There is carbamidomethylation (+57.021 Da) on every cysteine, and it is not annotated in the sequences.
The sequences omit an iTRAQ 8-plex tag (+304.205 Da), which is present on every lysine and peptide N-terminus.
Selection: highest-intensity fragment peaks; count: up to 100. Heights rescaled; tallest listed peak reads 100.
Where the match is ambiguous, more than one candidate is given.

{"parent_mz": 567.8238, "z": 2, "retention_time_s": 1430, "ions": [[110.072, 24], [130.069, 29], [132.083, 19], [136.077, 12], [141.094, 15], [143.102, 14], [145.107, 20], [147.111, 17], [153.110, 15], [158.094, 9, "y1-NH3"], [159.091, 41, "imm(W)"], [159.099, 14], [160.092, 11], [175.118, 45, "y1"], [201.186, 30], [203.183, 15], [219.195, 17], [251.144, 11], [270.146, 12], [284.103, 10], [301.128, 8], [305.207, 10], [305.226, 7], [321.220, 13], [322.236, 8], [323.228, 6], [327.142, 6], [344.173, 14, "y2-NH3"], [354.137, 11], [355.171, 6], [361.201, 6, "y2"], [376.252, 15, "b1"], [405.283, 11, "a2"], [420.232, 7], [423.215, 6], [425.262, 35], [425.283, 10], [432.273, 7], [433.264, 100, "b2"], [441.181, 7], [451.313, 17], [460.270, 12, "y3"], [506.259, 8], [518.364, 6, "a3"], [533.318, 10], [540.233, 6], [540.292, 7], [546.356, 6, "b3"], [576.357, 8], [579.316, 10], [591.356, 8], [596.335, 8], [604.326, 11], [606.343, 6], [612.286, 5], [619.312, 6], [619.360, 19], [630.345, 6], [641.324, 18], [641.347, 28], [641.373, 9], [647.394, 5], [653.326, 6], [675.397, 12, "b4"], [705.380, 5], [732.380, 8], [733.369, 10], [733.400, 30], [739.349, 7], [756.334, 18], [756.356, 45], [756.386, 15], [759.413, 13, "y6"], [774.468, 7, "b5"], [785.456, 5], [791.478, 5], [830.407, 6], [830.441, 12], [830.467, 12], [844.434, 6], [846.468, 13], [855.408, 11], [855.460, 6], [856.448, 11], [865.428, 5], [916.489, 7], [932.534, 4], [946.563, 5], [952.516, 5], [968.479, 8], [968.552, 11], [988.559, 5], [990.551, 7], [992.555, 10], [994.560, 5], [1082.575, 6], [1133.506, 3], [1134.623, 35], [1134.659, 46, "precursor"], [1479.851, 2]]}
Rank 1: AGLEVWR (confident, 98%)
Modified residues: only the fixed ones | Chemical formula: C45[13C]7H83N14[15N]O13 | Share of listed intensity explained: 26% | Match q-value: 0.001 | Organism: Arachis hypogaea | Stretches of unproven order: none

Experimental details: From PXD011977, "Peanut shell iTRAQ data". Sample organism: Arachis hypogaea. The sample: run type: fraction series; material: shell; extract: high-pH reversed-phase peptide fraction; itraq channels: mixed treatment conditions. The sample was digested using trypsin. The spectra were recorded on TripleTOF 5600.